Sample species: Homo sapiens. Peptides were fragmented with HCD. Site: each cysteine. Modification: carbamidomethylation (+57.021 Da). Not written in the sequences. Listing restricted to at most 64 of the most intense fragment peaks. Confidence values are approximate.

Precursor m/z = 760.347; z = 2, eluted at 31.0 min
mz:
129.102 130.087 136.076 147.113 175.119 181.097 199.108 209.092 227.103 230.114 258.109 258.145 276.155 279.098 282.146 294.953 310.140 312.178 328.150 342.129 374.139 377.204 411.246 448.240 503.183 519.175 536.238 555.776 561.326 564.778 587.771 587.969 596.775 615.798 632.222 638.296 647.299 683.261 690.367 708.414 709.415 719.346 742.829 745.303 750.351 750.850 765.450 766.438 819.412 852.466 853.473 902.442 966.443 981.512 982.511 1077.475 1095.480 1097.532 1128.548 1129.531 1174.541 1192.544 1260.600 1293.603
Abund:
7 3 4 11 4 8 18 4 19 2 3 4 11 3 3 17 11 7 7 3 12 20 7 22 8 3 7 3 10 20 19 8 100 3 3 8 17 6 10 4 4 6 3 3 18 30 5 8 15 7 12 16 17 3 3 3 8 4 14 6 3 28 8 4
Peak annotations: 147.11 is y1 +K; 276.16 is y2 +E; 377.20 is y3 +T; 448.24 is y4 +A; 561.33 is y5 +L; 690.37 is y6 +E; 819.41 is y7 +E; 966.44 is y8 +M[+15.9949]; 1095.48 is y9 +E; 1192.54 is y10 +P; 596.78 is y10(2+); 1293.60 is y11 +T; 647.30 is y11(2+); 227.10 is b2 +EP; 328.15 is b3 +T; 129.10 is y1-18; 130.09 is y1-17; 258.15 is y2-18; 902.44 is y8-64; 1077.48 is y9-18; 1128.55 is y10-64; 1174.54 is y10-18; 564.78 is y10-64(2+); 587.77 is y10-18(2+); 638.30 is y11-18(2+); 209.09 is b2-18; 310.14 is b3-18; 536.24 is b5-18; 199.11 is a2; 374.14 is internal-PEM[+15.9949]; 503.18 is internal-PEM[+15.9949]E; 632.22 is internal-PEM[+15.9949]EE
Putative peptide: EPTPEM[+15.9949]EELATEK
Confidence: 99%
Chemical formula: C63H102N14O27S
Share of listed intensity explained: 69%
Cleavages seen: 11 of 12
Precursor neutral mass: 1518.679 Da
Residues the ladder does not order: E1-P2